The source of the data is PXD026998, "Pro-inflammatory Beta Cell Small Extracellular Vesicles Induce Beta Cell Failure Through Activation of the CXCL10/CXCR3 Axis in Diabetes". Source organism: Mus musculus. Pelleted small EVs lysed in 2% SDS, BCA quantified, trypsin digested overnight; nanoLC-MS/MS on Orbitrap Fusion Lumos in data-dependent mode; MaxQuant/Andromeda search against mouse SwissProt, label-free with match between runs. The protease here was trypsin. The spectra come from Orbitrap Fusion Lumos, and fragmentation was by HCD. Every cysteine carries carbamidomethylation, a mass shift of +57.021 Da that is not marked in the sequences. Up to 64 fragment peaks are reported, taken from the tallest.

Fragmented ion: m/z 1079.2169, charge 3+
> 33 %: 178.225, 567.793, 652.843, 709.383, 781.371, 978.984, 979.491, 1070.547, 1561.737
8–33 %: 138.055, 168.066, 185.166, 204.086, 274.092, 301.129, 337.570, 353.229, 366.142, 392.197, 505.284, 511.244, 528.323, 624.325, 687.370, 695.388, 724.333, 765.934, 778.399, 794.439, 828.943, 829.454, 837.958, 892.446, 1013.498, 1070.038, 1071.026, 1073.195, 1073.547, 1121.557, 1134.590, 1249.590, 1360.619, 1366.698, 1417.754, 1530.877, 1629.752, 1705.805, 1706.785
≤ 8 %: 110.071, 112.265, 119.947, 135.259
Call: HYLDQLNHILGILGSPSQEDLNCIINMK
Match probability: 99%
Modifications: only the fixed ones
Elemental formula: C141H227N39O44S2
Theoretical neutral mass: 3234.6166 Da
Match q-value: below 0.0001
Observed mass: 3234.629 Da
Order not shown by the fragments: H1-Y2, L3-H8, P16-Q18, E19-L21, C23-I24, N26-K28
Matched peaks: b11++ = 652.843, b12++ = 709.383, y13++ = 781.371, y13 = 1561.737, b9++ = 567.793, b15++ = 837.958, b14++ = 794.439, b8++ = 511.244, y3 = 392.197, b13++ = 765.934, p-NH3+++ = 1073.547, y15 = 1705.805, b15-NH3++ = 829.454, b15-H2O++ = 828.943, p-H2O+++ = 1073.195, b2 = 301.129, b9 = 1134.590, b12 = 1417.754, y7 = 892.446, y4 = 505.284, y11-NH3 = 1360.619, b10++ = 624.325, y6 = 778.399, y10 = 1249.590, y12-NH3++ = 724.333, imm H = 110.071